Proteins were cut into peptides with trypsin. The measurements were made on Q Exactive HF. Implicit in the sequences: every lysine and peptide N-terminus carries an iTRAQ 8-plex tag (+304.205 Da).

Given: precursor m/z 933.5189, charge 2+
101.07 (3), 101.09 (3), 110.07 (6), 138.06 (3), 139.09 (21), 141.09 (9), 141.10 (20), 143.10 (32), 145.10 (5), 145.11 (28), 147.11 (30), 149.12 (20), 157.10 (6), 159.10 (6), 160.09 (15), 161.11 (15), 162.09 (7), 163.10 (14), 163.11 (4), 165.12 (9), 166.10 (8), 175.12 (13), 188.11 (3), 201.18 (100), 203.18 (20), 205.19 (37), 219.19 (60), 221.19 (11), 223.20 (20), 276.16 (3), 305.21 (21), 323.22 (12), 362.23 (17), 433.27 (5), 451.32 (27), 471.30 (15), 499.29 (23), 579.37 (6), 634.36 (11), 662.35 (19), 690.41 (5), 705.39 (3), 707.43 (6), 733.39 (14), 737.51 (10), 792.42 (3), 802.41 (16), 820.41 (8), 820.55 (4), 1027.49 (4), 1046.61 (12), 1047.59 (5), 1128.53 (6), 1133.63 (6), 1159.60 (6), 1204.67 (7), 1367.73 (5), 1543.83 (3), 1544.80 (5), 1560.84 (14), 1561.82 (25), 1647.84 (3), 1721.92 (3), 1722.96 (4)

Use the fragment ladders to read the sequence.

Precursor neutral mass is 1865.023 Da (m/z 933.5189, charge state 2+).

From a start of water plus a proton (19.018), the y ions read from the C-terminal end:
y1 451.32: +432.30 = K(+304.21)
y2 579.37: +128.05 = Q
y3 707.43: +128.06 = Q
y? 1046.61: +339.18 = a gap of unknown composition
y? 1133.63: +87.02 = S
y? 1204.67: +71.04 = A
y? 1367.73: +163.06 = Y
Remaining mass between the last y ion and MH+: 498.30 = a gap that fits G + H, or P + P, after taking off the terminal +304.21 (order open)

The b ladder begins at 1.007 (a proton) and is read from the N-terminus:
b1 362.23: +361.22 = G with the terminal +304.21
b2 499.29: +137.06 = H
b3 662.35: +163.06 = Y
b4 733.39: +71.04 = A
b5 820.41: +87.02 = S
b? 1159.60: +339.19 = a gap of unknown composition
The gap from the last b ion to the whole peptide (MH+, less water) is 688.42, which corresponds to a gap of unknown composition

That gives GHYAS(339.19 Da)QQK; these steps do not settle the rest.

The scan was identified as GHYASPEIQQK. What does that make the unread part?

339.19 = PEI (calculated 339.179)
The peptide's calculated mass is 1865.026 Da.

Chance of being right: 99%
What each peak is: 451.32 (y_1) | 499.29 (b_2) | 305.21 (cleaved tag) | 662.35 (b_3) | 362.23 (b_1) | 802.41 (b_5-H2O) | 471.30 (a_2) | 733.39 (b_4) | 1046.61 (y_6) | 634.36 (a_3) | 820.41 (b_5) | 1204.67 (y_8) | 1133.63 (y_7) | 110.07 (immonium H) | 1159.60 (b_8) | 579.37 (y_2) | 707.43 (y_3) | 690.41 (y_3-NH3) | 1367.73 (y_9) | 101.07 (immonium Q) | 705.39 (a_4)